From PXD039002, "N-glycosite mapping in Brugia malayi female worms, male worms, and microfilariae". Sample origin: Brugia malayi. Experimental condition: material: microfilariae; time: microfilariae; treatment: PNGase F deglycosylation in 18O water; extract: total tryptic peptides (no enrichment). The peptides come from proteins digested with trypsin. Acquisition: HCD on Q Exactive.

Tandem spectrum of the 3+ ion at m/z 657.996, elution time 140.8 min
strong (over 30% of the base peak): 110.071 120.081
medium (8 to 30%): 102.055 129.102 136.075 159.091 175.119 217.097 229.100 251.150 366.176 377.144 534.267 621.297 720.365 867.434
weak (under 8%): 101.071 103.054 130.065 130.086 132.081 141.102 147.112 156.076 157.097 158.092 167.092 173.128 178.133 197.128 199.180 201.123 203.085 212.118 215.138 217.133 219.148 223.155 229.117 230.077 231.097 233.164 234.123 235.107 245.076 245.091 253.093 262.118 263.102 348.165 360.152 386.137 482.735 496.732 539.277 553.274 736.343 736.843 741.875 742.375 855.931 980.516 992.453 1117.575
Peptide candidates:
* FNDIHLDHIFVSPFDR 0.99
Elemental formula: C92H130N24O25
Calculated mass: 1970.9639 Da
Matched intensity: 65%
Backbone bonds with an ion: 10 of 15
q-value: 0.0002
From protein: Phosphoglycerate mutase family protein (Bm6322, A0A4E9FJB8)
Location: 53-68
Protein's organism: Brugia malayi
Observed mass: 1970.966 Da
Peak assignments:
ion	m/z
immonium H	110.07
immonium F	120.08
y1-NH3+	158.09
y1+	175.12
internal DI-CO	201.12
internal IH-CO	223.16
internal DI	229.12
internal ND	230.08
a2+	234.12
internal FD-CO	235.11
b2-NH3+	245.09
internal IH	251.15
internal DH	253.09
b2+	262.12
internal FD	263.10
internal PFD	360.15
internal DIH	366.18
b3+	377.14
b8++	496.73
y4+	534.27
b9++	553.27
y5+	621.30
y6+	720.37
y12++	741.88
y12++ iso1	742.38
y14++	855.93
y7+	867.43
y8+	980.52
b8+	992.45
y9+	1117.58